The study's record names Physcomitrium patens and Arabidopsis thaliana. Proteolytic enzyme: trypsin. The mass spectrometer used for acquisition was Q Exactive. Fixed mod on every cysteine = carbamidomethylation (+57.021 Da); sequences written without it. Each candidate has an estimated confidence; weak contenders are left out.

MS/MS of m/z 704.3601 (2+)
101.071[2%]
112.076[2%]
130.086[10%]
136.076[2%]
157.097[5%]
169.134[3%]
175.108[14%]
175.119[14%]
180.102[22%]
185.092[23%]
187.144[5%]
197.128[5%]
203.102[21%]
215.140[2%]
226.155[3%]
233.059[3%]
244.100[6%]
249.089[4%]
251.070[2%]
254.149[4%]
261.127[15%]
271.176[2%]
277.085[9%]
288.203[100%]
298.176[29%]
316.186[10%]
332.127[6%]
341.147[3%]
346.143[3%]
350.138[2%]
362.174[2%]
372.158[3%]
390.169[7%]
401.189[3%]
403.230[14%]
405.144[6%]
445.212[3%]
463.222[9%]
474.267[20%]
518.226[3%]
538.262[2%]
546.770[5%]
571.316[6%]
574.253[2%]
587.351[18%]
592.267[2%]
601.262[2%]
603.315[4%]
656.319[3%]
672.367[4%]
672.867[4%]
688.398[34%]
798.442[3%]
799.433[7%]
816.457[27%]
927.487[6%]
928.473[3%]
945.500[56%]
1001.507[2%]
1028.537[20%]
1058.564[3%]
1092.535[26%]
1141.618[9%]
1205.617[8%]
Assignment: M(+31.99)SVLATLNLDGNK (prob. 0.40)
Peak assignments: {"y1-NH3": 130.09, "b2-H2O": 233.06, "b2": 251.07, "b3-H2O": 332.13, "b3": 350.14, "b4-H2O": 445.21, "b4": 463.22, "y9-H2O": 927.49, "y9-NH3": 928.47, "y9": 945.50}